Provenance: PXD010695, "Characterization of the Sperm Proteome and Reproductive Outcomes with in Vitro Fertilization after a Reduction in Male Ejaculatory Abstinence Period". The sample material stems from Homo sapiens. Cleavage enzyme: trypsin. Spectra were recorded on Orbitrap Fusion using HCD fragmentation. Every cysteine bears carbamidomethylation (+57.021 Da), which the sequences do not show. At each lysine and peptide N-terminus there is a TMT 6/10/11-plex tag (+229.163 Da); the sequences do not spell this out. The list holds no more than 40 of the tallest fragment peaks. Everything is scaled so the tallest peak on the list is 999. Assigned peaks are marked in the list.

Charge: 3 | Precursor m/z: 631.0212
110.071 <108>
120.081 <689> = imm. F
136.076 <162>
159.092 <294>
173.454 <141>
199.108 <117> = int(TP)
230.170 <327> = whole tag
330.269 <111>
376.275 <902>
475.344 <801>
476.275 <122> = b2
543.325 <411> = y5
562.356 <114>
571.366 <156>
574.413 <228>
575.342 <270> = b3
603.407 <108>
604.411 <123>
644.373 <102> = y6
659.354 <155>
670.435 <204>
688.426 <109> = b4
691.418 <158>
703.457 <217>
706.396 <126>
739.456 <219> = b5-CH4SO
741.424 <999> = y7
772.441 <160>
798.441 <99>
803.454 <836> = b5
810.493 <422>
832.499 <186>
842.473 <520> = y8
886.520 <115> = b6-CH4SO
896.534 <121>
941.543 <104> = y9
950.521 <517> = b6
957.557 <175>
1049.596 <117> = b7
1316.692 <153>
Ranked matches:
1) VM(ox)VLDFVTPTPLGTR (99%)
Calculated mass: 1890.0488 Da; Bond coverage: 9 of 14; Protein's organism: Homo sapiens; Measured neutral mass: 1890.042 Da; Stretches of unproven order: V1-M2, P11-R15